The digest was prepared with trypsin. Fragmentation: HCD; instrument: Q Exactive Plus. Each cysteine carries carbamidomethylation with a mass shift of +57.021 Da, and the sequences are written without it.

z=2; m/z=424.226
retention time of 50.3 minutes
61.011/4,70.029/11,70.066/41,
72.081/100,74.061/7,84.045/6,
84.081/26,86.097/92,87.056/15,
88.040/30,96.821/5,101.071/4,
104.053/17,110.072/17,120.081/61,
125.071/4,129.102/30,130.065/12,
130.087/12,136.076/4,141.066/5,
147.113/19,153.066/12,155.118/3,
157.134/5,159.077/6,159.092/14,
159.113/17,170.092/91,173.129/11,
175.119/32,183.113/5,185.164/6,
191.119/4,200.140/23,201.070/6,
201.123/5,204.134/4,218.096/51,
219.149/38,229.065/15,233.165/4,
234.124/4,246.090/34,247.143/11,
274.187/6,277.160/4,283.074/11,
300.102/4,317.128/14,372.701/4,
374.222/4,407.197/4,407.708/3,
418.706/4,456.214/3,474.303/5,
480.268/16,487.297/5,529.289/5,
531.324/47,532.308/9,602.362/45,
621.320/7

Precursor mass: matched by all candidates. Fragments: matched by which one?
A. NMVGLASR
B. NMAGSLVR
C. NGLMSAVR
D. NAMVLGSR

NMAGSLVR, labeled B. In terms of matched b and y ions, the counts are 3 for A, 7 for B, 2 for C and 4 for D.

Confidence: secure
Ions assigned: 175.119 y1 | 274.187 y2 | 474.303 y4 | 531.324 y5 | 602.362 y6 | 246.090 b2 | 317.128 b3 | 229.065 b2-17 | 300.102 b3-17 | 87.056 a1 | 218.096 a2 | 173.129 internal SL-28 | 183.113 internal SL-18 | 201.123 internal SL | 72.081 imm(V) | 86.097 imm(L/I) | 104.053 imm(M)